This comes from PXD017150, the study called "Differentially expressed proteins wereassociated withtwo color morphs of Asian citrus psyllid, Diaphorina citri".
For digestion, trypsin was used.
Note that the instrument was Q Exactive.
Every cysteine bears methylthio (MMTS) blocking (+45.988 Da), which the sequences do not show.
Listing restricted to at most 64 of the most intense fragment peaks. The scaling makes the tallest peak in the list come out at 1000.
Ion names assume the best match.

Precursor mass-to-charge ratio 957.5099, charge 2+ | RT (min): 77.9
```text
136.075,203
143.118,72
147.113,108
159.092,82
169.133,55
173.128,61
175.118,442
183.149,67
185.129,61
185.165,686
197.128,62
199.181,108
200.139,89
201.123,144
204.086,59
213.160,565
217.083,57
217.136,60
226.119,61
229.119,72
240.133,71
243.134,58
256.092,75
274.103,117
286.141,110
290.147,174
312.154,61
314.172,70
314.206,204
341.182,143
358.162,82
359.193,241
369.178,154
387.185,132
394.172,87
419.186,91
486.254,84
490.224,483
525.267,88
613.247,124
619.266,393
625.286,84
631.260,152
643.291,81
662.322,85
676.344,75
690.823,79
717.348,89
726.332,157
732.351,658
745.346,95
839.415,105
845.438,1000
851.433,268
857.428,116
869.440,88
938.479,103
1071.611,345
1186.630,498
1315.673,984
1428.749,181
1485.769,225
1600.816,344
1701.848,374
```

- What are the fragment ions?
  175.118: y1 +R
290.147: y2 +D
419.186: y3 +E
490.224: y4 +A
619.266: y5 +E
732.351: y6 +L
845.438: y7 +I
1071.611: y9 +LI
1186.630: y10 +D
1315.673: y11 +E
1428.749: y12 +I
1485.769: y13 +G
1600.816: y14 +N[Deamidated]
1701.848: y15 +T
851.433: y15 2+
213.160: b2 +LV
314.206: b3 +T
486.254: b5 +N[Deamidated]G
938.479: b9-H2O
185.165: a2
173.128: int. VT-CO
201.123: int. VT
217.083: int. TN[Deamidated]
229.119: int. DL
243.134: int. IE
256.092: int. TN[Deamidated]G-H2O
274.103: int. TN[Deamidated]G
286.141: int. N[Deamidated]GI
314.172: int. LEA
358.162: int. IED
387.185: int. TN[Deamidated]GI

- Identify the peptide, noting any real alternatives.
  LVTN[Deamidated]GIEDLIILEAEDR
Assignment confidence: 0.99

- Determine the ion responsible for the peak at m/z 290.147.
  The ion at m/z 290.147 is y2, corresponding to the last 2 residues (DR), charge 1+.

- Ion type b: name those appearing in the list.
  b2, b3 and b5.

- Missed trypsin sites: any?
  No missed cleavages.